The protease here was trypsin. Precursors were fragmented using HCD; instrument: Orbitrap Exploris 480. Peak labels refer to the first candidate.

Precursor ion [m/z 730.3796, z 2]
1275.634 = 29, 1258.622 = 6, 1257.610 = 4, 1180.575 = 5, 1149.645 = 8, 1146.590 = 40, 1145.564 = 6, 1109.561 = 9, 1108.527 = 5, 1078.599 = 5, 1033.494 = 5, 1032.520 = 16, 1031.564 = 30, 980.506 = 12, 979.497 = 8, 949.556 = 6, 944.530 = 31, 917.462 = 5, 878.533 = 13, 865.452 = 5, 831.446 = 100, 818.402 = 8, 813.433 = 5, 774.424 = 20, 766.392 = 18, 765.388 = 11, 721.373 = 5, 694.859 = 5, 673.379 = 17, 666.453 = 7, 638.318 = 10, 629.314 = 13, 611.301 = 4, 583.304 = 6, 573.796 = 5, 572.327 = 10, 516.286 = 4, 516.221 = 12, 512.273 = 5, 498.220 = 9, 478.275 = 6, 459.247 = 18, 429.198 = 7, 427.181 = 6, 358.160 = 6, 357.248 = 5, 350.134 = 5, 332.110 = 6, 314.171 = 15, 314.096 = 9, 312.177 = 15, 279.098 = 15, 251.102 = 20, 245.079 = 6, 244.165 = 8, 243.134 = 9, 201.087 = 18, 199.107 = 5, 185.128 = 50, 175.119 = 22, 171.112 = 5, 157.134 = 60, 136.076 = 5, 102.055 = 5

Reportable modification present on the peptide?
No.

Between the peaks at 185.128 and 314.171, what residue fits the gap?
A residue mass of 129.043, that of glutamate (E), matches the observed gap of 129.043.

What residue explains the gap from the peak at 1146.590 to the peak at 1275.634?
The separation is 129.044, consistent with glutamate (E) at residue mass 129.043.

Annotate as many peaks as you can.
175.119: y1
312.177: y2
459.247: y3
572.327: y4
673.379: y5
774.424: y6
831.446: y7
944.530: y8
1031.564: y9
516.286: y9^2+
1146.590: y10
573.796: y10^2+
1275.634: y11
638.318: y11^2+
694.859: y12^2+
185.128: b2
314.171: b3
429.198: b4
629.314: b6
813.433: y7-18
1257.610: y11-18
498.220: b5-18
611.301: b6-18
157.134: a2
721.373: p-18^2+
171.112: int. LG
243.134: int. LE
245.079: int. ED
314.096: int. EDS-18
332.110: int. EDS
358.160: int. LED
102.055: imm E
1258.622: y11-18 isotope

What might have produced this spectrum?
ALEDSLGTTLFHR
Assignment confidence: confident, 99%
Further peaks fit a co-eluting peptide: TPIAEAPDPVILPK (2+, m/z 730.92): b2 199.107, y2 244.165, y3 357.248, b5 512.273, y6 666.453, y8 878.533, y11 1149.645